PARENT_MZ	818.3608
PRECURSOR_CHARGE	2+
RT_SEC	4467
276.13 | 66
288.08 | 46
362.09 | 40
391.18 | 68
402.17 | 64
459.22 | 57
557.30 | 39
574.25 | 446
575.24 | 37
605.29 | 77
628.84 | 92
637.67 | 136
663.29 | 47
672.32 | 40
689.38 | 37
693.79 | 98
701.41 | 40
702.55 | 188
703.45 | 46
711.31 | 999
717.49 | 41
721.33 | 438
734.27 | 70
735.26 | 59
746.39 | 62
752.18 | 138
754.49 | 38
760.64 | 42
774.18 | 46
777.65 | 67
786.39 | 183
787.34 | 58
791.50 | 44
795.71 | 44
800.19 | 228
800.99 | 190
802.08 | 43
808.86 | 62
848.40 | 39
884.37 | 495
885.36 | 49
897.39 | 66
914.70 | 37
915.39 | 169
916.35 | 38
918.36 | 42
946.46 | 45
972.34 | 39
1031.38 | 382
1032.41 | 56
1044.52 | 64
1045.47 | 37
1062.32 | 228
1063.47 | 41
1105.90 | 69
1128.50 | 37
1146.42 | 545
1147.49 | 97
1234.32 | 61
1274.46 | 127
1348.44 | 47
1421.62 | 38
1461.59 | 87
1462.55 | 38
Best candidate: DVFQDFYM[+15.9949]N[+0.9840]GNLR (confident)
Chemical formula: C72H102N18O24S; Calculated mass: 1634.7035 Da; Precursor mass error: +2.2 ppm; Matched intensity: 74%; Neutral mass: 1634.707 Da
Annotation:
  288.08 y2+
  402.17 y3+
  459.22 y4+
  574.25 y5+
  721.33 y6+
  884.37 y7+
  1031.38 y8+
  1146.42 y9+
  1274.46 y10+
  637.67 y10++
  1421.62 y11+
  711.31 y11++
  362.09 b3+
  605.29 b5+
  752.18 b6+
  915.39 b7+
  1062.32 b8+
  1234.32 b10+
  1348.44 b11+
  1461.59 b12+
  557.30 y5-NH3+
  1128.50 y9-H2O+
  628.84 y10-H2O++
  702.55 y11-H2O++
  734.27 b6-H2O+
  897.39 b7-H2O+
  1044.52 b8-H2O+
  575.24 y5+ isotope
  885.36 y7+ isotope
  916.35 b7+ isotope
  1032.41 y8+ isotope
  1063.47 b8+ isotope
  1147.49 y9+ isotope
  1462.55 b12+ isotope

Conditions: The sample was digested using trypsin. The measurements used LTQ Orbitrap Velos as the mass spectrometer and CID for fragmentation. Fragment tolerance: 0.5 m/z.